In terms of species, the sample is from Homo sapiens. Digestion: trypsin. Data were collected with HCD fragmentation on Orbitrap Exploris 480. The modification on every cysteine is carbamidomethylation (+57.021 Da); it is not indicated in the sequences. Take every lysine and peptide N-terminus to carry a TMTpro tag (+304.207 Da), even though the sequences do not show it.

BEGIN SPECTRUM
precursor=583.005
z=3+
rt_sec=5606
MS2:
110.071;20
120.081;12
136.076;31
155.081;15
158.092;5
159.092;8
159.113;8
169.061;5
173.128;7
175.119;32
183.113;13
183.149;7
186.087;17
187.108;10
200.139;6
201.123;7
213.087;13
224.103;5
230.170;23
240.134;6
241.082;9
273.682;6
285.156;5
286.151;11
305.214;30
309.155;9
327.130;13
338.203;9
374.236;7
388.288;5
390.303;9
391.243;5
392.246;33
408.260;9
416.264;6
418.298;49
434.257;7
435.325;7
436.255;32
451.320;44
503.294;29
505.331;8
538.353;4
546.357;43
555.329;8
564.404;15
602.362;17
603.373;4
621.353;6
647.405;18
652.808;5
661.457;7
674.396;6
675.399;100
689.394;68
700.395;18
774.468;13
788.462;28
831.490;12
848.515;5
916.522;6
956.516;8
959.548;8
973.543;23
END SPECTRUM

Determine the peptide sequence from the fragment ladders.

The precursor ion (m/z 583.005, charge 3+) has a neutral mass of 1745.993 Da.

The y-ion series, read from the C-terminus, with a start of 19.018 (water plus a proton):
y1 175.119: +156.101 = R
y3 416.264: +241.145 = a gap, perhaps L/I + Q
y4 503.294: +87.030 = S
y5 602.362: +99.068 = V
y6 689.394: +87.032 = S
y7 788.462: +99.068 = V
y8 916.522: +128.060 = Q
y9 973.543: +57.021 = G
Going from the last y ion to the whole peptide (MH+): 773.46 = a gap, not read here

Starting from a proton (1.007), the b series reads from the N-terminus:
b1 418.298: +417.291 = L/I with the terminal +304.21
b2 546.357: +128.059 = Q
b3 675.399: +129.042 = E
b4 774.468: +99.069 = V
b5 831.490: +57.022 = G
b6 959.548: +128.058 = Q

Together the steps give LQEVGQVSVS[241.145 Da]R, with each open stretch written as its mass. Any L could be I.

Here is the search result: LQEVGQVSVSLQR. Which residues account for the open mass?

241.145 = LQ (calculated 241.143)
Total: 1745.996 Da calculated, 1745.993 Da from the precursor.

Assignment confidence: 0.99
Fragment ions: 158.092 -> y1-NH3; 159.113 -> int VS-CO; 173.128 -> int SL-CO; 175.119 -> y1; 183.113 -> int SL-H2O; 186.087 -> int GQ; 187.108 -> int VS; 201.123 -> int SL; 285.156 -> int VGQ; 286.151 -> y2-NH3; 305.214 -> tag ion; 390.303 -> a1; 416.264 -> y3; 418.298 -> b1; 503.294 -> y4; 546.357 -> b2; 602.362 -> y5; 647.405 -> a3; 675.399 -> b3; 689.394 -> y6; 774.468 -> b4; 788.462 -> y7; 831.490 -> b5; 916.522 -> y8; 956.516 -> y9-NH3; 959.548 -> b6; 973.543 -> y9